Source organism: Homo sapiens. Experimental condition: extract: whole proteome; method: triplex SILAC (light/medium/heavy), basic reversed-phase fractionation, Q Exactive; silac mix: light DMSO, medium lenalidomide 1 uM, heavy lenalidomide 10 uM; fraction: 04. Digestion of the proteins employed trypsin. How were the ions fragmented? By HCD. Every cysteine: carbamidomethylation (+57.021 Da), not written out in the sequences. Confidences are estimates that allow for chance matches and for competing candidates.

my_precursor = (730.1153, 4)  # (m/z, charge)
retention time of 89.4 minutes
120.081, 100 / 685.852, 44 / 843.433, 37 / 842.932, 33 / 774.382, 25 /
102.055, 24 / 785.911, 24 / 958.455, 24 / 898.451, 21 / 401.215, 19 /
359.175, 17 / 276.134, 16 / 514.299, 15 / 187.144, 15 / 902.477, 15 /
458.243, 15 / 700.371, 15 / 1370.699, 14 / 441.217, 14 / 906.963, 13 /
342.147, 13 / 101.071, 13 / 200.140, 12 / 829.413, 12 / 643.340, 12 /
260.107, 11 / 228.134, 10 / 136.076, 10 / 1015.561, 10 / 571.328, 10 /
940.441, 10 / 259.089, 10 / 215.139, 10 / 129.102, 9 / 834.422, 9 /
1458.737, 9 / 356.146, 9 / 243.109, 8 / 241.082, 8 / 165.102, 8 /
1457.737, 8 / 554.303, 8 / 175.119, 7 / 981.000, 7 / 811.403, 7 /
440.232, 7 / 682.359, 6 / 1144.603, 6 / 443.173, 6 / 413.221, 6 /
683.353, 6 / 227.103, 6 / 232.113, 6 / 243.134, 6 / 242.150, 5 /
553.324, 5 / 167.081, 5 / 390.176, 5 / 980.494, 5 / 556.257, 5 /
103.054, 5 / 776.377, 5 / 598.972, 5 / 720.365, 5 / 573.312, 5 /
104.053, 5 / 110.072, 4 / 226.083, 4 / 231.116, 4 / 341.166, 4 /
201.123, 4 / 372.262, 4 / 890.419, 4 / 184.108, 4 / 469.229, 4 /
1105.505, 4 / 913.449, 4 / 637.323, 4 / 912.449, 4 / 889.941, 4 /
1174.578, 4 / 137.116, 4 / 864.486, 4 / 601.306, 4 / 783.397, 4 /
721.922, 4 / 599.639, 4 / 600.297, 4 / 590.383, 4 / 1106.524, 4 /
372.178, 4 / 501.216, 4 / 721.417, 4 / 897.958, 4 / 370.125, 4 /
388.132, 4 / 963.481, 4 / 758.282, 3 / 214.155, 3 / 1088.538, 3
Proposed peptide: QMVVLEEEFQNISPEELKMELPER (secure, 99%)
Formula: C127H205N31O43S2 | Theoretical neutral mass: 2916.4249 Da | Mass error: +2.5 ppm | Bonds covered: 21 of 23 | Order not shown by the fragments: Q1-M2, P22-E23
Fragment matches:
y1	175.12
y3	401.22
y4	514.30
y5	643.34
y6	774.38
y7	902.48
y8	1015.56
y9	1144.60
y10^2	637.32
y11	1370.70
y11^2	685.85
y12	1457.74
y13^2	785.91
y14^2	842.93
y15^2	906.96
y16^2	980.49
b2	260.11
b3	359.18
b4	458.24
b5	571.33
b6	700.37
b7	829.41
b8	958.46
y12-H2O^2	720.37
y14-NH3^2	834.42
y15-H2O^2	897.96
y15-NH3^2	898.45
b3-H2O	341.17
b3-NH3	342.15
b4-H2O	440.23
b4-NH3	441.22
b5-NH3	554.30
b6-H2O	682.36
b7-H2O	811.40
b8-H2O	940.44
a1	101.07
a2	232.11
internal-NI-CO	200.14
internal-IS	201.12
internal-LE-CO	215.14
internal-PE	227.10
internal-NI	228.13
internal-MV	231.12
internal-QN	243.11
internal-LE	243.13
internal-FQ	276.13
internal-PEE	356.15
internal-EEE-H2O	370.13
internal-LEE	372.18
internal-EEE	388.13
internal-FQN	390.18
internal-PEEL	469.23
internal-LEEE	501.22
imm E	102.06
imm M	104.05
imm F	120.08
y14^2 isotope	843.43
y16^2 isotope	981.00
y12 isotope	1458.74